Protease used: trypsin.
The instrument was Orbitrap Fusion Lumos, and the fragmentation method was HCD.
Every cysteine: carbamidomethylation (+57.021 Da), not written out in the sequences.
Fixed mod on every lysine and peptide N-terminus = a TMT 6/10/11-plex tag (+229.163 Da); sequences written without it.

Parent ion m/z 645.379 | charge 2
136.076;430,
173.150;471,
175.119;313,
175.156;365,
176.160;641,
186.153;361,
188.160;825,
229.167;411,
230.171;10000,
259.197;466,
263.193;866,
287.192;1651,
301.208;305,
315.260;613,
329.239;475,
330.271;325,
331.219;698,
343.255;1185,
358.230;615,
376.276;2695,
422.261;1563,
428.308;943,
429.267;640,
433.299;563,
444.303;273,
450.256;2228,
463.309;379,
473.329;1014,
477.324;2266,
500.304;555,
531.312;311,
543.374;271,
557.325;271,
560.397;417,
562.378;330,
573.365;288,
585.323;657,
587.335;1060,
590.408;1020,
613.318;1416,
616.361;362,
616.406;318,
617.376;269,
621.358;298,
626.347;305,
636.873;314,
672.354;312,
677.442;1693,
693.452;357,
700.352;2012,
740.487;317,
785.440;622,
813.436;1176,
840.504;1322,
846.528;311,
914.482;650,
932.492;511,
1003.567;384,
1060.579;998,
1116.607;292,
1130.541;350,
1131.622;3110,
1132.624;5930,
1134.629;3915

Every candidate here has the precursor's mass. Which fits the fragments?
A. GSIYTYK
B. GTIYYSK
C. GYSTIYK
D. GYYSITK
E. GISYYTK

D, that is, GYYSITK. Matched fragment ions of the b and y series: 4 for A, 6 for B, 6 for C, 12 for D and 6 for E.

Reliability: confident
Ion assignments: 136.076 = imm(Y), 230.171 = tag ion, 259.197 = a1, 287.192 = b1, 376.276 = y1, 422.261 = a2, 450.256 = b2, 477.324 = y2, 585.323 = a3, 590.408 = y3, 613.318 = b3, 636.873 = p-NH3 2+, 672.354 = a4, 677.442 = y4, 700.352 = b4, 785.440 = a5, 813.436 = b5, 840.504 = y5, 914.482 = b6, 1003.567 = y6